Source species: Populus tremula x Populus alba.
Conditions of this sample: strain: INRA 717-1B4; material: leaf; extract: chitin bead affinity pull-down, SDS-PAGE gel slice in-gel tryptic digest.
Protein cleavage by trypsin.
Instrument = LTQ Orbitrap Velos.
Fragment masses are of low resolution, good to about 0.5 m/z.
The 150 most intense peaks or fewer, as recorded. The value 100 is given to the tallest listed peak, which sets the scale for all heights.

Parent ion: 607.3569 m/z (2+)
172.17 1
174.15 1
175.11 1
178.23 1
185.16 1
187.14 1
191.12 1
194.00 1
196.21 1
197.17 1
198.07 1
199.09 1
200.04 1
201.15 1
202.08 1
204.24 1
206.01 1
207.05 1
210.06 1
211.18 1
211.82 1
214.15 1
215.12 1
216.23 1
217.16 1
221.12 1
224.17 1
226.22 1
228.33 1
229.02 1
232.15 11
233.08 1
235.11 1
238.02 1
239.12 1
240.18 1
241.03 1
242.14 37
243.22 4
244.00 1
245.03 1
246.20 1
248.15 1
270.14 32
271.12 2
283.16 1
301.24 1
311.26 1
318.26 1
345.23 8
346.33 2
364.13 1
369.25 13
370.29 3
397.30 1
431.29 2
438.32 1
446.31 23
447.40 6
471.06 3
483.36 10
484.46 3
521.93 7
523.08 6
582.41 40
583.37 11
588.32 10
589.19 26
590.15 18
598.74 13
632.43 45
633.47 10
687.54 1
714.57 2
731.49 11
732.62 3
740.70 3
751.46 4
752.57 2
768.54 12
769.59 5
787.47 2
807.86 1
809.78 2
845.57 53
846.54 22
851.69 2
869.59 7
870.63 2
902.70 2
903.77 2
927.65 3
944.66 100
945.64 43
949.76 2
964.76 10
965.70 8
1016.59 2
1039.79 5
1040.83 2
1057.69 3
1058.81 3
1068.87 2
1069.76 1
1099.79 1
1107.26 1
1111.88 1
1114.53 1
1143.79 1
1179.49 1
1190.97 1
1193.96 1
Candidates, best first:
1) (+57.02)-VLVNVWTIGR, 0.90
Chemical formula: C56H92N16O14
Monoisotopic mass: 1212.6979 Da
Precursor error: +1.1 ppm
Cleavages seen: 8 of 9
Order taken from the database: G9-R10
Peak annotations:
232.15  y2
242.14  a2
270.14  b2
345.23  y3
369.25  b3
370.29  b3 isotope
446.31  y4
447.40  y4 isotope
483.36  b4
484.46  b4 isotope
582.41  b5
583.37  b5 isotope
598.74  prec-H2O++
632.43  y5
633.47  y5 isotope
731.49  y6
732.62  y6 isotope
751.46  b6-NH3
752.57  b6-NH3 isotope
768.54  b6
769.59  b6 isotope
845.57  y7
846.54  y7 isotope
851.69  b7-H2O
869.59  b7
870.63  b7 isotope
927.65  y8-NH3
944.66  y8
945.64  y8 isotope
964.76  b8-H2O
1057.69  y9